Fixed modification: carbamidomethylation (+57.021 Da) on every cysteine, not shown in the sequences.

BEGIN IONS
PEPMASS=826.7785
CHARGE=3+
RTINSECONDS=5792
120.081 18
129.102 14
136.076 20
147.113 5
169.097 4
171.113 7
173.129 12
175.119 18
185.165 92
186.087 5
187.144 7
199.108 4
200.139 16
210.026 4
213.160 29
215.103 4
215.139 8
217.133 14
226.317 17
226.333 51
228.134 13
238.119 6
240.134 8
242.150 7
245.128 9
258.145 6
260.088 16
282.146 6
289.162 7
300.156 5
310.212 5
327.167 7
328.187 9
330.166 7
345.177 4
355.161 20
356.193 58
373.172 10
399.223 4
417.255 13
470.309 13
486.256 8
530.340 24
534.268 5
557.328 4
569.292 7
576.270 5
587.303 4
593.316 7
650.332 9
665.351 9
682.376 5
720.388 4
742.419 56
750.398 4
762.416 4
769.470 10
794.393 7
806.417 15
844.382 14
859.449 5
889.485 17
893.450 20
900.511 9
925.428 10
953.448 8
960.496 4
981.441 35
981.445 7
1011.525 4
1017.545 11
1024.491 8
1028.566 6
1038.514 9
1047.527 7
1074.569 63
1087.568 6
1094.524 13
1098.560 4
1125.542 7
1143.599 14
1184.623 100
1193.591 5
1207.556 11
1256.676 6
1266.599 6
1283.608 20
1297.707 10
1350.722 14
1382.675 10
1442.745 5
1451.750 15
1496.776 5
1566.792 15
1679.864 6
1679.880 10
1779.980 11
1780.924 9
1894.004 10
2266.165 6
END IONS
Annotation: 120.08 [immonium F], 136.08 [immonium Y], 175.12 [y(1)+], 185.17 [a(2)+], 213.16 [b(2)+], 240.13 [internal GSL-H2O], 258.15 [internal GSL], 260.09 [internal DGS], 289.16 [y(2)+], 328.19 [b(3)+], 330.17 [internal TLD], 373.17 [internal DGSL], 417.26 [y(3)+], 530.34 [y(4)+], 742.42 [y(6)+], 889.49 [y(7)+], 1017.55 [y(8)+], 1074.57 [y(9)+], 1143.60 [b(21)-H2O++], 1350.72 [y(11)+], 1566.79 [y(13)+], 1679.88 [y(14)+], 1780.92 [y(15)+], 1894.00 [y(16)+], 2266.17 [y(20)+]
Call: LVDGSLLTLDTYLGQFPDIKNR (0.99)
Calculated monoisotopic mass: 2477.3166 Da
Cleavages seen: 15 of 21
Protein match: Amphiphysin (Amph, O08838)
Residues: 113-134
Protein's organism: Rattus norvegicus
Precursor neutral mass: 2477.314 Da
Residues whose order the peaks leave open: L1-V2, G4-L6, D10-T11, Y12-L13, P17-D18
Probably mixed in: TVPFCSTFAAFFTR [z=2] - 859.45 [y(7)+], 960.50 [y(8)+], 1047.53 [y(9)+], 1207.56 [y(10)+]

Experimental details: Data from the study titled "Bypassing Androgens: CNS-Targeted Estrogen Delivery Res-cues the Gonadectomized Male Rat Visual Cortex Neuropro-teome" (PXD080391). The sample under study is from Rattus norvegicus. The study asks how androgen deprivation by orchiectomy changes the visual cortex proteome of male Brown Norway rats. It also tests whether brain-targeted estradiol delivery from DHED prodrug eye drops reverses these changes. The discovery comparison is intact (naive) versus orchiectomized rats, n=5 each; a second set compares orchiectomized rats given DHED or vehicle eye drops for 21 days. Sample conditions: strain: Brown Norway; material: visual cortex; treatment: orchiectomy. Digestion of the proteins employed trypsin. Analysis was carried out on Orbitrap Exploris 480.